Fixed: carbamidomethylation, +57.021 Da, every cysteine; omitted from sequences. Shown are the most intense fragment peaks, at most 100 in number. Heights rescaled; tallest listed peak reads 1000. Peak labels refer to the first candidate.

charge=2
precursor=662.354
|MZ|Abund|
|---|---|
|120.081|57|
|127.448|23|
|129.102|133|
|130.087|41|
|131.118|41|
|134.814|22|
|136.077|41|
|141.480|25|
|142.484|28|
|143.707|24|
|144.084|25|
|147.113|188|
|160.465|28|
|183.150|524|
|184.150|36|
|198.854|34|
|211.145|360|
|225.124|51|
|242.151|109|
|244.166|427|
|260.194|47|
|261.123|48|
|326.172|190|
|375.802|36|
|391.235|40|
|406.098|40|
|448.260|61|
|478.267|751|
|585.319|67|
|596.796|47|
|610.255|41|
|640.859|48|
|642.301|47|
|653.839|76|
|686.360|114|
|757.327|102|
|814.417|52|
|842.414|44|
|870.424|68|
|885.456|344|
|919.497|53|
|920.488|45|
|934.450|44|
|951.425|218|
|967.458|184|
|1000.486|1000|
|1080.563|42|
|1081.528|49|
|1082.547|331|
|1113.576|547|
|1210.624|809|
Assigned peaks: y(1) +K (147.113) | y(2) +P (244.166) | y(3) +F (391.235) | y(4) +G (448.260) | y(5) +H (585.319) | y(6) +T (686.360) | y(7) +Q (814.417) | y(8) +A (885.456) | y(9) +D (1000.486) | y(10) +I (1113.576) | y(11) +P (1210.624) | b(2) +LP (211.145) | b(10) (1080.563) | y(1)-H2O (129.102) | y(1)-NH3 (130.087) | a(2) (183.150) | precursor-NH3 2+ (653.839) | internal PID (326.172) | Imm-F (120.081)
Putative peptide: LPIDAQTHGFPK (prob. 0.99)
Bond coverage: 11 of 11; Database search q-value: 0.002; Protein match: 97 kDa heat shock protein isoform X1 (LOC113508321, A0A7E5X348); Position in protein: 592-603; Species: Trichoplusia ni; Precursor neutral mass: 1322.693 Da; Order taken from the database: none

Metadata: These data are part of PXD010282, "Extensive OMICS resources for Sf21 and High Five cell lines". Organisms in this study: Spodoptera frugiperda and Trichoplusia ni. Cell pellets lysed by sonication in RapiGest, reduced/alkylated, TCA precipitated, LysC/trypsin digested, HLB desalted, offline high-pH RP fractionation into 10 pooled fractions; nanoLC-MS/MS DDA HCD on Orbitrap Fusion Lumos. Sample conditions: strain: High Five; material: cells; extract: tryptic peptides, high pH reversed-phase prefractionated; method: MaxQuant Andromeda peak list, HCD FTMS. Digestion: trypsin. Peaks come from MaxQuant's processed lists, in which most multiply charged fragments are given as 1+.